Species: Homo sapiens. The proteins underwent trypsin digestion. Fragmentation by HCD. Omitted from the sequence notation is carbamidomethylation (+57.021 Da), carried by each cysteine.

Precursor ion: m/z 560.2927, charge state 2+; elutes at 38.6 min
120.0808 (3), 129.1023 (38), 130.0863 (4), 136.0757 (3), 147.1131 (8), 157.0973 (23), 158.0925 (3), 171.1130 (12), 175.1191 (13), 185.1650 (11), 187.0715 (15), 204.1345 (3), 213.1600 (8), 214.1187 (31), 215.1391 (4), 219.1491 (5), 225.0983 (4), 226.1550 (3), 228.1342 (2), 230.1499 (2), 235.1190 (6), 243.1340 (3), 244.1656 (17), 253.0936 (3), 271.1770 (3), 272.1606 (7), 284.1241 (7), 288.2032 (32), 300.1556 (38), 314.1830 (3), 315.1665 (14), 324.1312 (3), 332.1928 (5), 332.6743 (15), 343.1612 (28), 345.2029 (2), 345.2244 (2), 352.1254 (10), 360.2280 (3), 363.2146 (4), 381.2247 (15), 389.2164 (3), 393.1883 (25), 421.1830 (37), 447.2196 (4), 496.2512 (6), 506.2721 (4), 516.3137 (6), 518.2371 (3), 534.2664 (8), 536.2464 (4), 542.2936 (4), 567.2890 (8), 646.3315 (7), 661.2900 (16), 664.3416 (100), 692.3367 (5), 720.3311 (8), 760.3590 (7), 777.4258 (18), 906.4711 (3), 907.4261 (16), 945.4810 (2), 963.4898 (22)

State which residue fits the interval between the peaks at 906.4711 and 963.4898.
The observed gap, 57.0187, agrees with the residue mass of glycine (G), 57.0215.

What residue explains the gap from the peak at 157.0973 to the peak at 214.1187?
A residue mass of 57.0215, that of glycine (G), matches the observed gap of 57.0214.

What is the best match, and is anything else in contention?
[Carbamyl]-LGELPADHPK
Certainty: 0.99

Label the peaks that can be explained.
129.1023	a1
130.0863	y1-NH3
147.1131	y1
157.0973	b1
187.0715	internal-GE
214.1187	b2
215.1391	internal-EL-CO
225.0983	internal-DH-CO
226.1550	y2-H2O
235.1190	internal-HP
243.1340	internal-EL
244.1656	y2
253.0936	internal-DH
284.1241	internal-PAD
300.1556	internal-GEL
315.1665	a3
324.1312	internal-ADH
332.6743	y6^2
343.1612	b3
363.2146	y3-H2O
381.2247	y3
389.2164	y7^2
421.1830	internal-PADH
496.2512	y4
518.2371	internal-PADHP
567.2890	y5
646.3315	y6-H2O
664.3416	y6
777.4258	y7
906.4711	y8
945.4810	y9-H2O
963.4898	y9